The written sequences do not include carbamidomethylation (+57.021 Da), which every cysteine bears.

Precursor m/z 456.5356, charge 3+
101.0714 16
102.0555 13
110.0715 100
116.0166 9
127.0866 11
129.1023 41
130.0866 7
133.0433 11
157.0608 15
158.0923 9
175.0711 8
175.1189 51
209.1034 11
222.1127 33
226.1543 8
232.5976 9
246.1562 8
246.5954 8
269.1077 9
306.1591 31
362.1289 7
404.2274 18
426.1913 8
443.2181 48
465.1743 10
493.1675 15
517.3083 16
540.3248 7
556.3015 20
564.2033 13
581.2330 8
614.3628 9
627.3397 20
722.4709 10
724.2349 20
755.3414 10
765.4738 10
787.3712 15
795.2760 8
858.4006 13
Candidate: QDEHACALHMR
Reliability: confident, 99%
Modified residues: only the fixed ones; Calculated monoisotopic mass: 1366.5870 Da; Share of listed intensity explained: 70%; Cleavages seen: 7 of 10; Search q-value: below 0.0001; Protein: Fibrinogen C-terminal domain-containing protein (DPMN_067195, A0A9D4BSM4); Protein positions: 55-65; Order not shown by the fragments: Q1-H4
Identified fragments: 110.0715 immonium H, 175.1189 y1, 443.2181 y3, 222.1127 y3^2, 306.1591 y2, 627.3397 y5, 724.2349 b6-NH3, 556.3015 y4, 101.0714 a1, 493.1675 b4-NH3, 787.3712 y6, 564.2033 b5-NH3, 102.0555 immonium E, 858.4006 y7, 209.1034 internal-HA, 133.0433 immonium C(cam), 269.1077 internal-HM, 158.0923 y1-NH3, 581.2330 b5, 795.2760 b7-NH3, 246.5954 b4-H2O^2, 426.1913 y3-NH3, 362.1289 b6-H2O^2

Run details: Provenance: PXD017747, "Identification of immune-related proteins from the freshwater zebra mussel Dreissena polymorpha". organism=Dreissena polymorpha. Cleavage enzyme: trypsin. Acquisition instrument: Q Exactive HF.